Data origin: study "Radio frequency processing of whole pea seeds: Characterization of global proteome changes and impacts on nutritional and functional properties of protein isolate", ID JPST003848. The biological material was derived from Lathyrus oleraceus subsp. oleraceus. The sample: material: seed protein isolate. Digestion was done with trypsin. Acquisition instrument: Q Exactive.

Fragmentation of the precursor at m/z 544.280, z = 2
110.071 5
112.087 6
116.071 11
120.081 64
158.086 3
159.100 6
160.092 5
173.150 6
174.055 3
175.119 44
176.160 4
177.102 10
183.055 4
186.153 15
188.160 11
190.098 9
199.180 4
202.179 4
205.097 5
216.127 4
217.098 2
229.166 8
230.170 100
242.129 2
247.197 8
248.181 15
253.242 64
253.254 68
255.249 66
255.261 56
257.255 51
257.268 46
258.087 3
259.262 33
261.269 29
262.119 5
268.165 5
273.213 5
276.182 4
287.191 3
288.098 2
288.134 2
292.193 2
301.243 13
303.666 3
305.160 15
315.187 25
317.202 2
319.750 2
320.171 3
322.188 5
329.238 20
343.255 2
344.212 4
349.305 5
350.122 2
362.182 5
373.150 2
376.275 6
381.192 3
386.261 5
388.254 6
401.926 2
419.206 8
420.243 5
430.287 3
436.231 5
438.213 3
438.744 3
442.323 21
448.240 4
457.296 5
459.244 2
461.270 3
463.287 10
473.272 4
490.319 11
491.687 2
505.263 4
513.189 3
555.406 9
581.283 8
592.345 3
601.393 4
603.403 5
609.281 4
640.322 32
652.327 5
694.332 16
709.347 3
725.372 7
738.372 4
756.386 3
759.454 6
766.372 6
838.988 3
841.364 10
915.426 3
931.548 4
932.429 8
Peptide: [TMT6plex]-W[Dioxidation]GFGGFR (70%)
Measured neutral mass: 1086.545 Da
Peak assignments: R-NH3 immonium = 112.087, F immonium = 120.081, y1 = 175.119, cleaved tag = 230.170, y2-NH3 = 305.160, y2 = 322.188, y3-NH3 = 362.182, y4-NH3 = 419.206, a1 = 420.243, y4 = 436.231, b1 = 448.240, b2 = 505.263, y6 = 640.322, b3 = 652.327, b4 = 709.347, b5 = 766.372